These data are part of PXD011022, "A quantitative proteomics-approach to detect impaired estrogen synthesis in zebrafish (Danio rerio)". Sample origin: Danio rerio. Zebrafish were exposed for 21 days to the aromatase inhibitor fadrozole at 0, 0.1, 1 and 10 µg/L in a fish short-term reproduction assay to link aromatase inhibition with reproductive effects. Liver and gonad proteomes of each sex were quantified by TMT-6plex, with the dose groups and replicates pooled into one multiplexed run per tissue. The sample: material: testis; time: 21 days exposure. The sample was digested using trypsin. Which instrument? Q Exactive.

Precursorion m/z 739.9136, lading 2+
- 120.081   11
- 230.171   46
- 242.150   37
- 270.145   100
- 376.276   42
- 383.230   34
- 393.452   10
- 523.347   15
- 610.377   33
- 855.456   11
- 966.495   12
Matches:
- [Acetyl]-AGVLIQNMSFK[TMT6plex]: high, 99%
Mods: acetylation on the N-terminus and a TMT 6/10/11-plex tag on K11
Formula: C64[13C]4H112N15[15N]O18S
Precursor mass error: -2.7 ppm
Share of listed intensity explained: 97%
Backbone bonds with an ion: 6 of 10
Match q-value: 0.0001
Protein's organism: Danio rerio
Fragment annotation: imm(F) = 120.081 | cleaved tag = 230.171 | a_3 = 242.150 | b_3 = 270.145 | y_1 = 376.276 | b_4 = 383.230 | y_2 = 523.347 | y_3 = 610.377 | y_5 = 855.456 | y_6-NH3 = 966.495